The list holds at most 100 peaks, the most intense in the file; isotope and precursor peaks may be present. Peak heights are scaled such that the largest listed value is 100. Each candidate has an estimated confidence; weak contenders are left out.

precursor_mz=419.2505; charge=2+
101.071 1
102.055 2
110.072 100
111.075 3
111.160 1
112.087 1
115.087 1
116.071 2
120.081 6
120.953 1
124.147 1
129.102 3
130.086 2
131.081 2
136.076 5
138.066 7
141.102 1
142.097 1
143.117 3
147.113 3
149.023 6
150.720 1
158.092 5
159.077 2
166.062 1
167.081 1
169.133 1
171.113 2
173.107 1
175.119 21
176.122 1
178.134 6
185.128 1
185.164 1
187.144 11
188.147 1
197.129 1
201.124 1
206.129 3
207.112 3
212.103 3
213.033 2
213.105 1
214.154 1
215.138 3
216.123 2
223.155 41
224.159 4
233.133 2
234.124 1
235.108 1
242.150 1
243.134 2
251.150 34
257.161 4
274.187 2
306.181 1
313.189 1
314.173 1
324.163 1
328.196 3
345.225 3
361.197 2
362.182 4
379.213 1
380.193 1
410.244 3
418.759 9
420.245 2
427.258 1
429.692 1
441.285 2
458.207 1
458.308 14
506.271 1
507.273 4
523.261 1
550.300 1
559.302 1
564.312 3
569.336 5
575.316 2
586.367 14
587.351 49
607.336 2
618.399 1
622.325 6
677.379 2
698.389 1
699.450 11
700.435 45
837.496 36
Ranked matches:
* HLQ[Deamidated]LAVR - 0.65
* HIQ[Deamidated]LAVR - 0.30
Peak labels for the first candidate: 175.119: y1; 274.187: y2; 345.225: y3; 458.308: y4; 587.351: y5; 700.435: y6; 251.150: b2; 380.193: b3; 564.312: b5; 158.092: y1-NH3; 257.161: y2-NH3; 328.196: y3-NH3; 441.285: y4-NH3; 362.182: b3-H2O; 223.155: a2; 410.244: precursor-H2O 2+; 837.496: precursor; 143.117: internal AV-CO; 171.113: internal AV; 185.128: internal LA; 215.138: internal LQ[Deamidated]-CO; 243.134: internal LQ[Deamidated]; 314.173: internal Q[Deamidated]LA; 427.258: internal LQ[Deamidated]LA; 110.072: Imm-H; 112.087: Imm-R-NH3; 111.075: Imm-H isotope; 176.122: y1 isotope; 224.159: a2 isotope

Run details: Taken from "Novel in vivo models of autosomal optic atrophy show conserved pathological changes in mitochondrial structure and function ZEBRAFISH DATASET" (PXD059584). Material from Danio rerio was analysed. Recorded for this sample: material: larval heads. Digestion: trypsin. Analysis was carried out on Q Exactive. These are deconvoluted peaks, so an ion of higher charge, the precursor included, can appear at its 1+ m/z.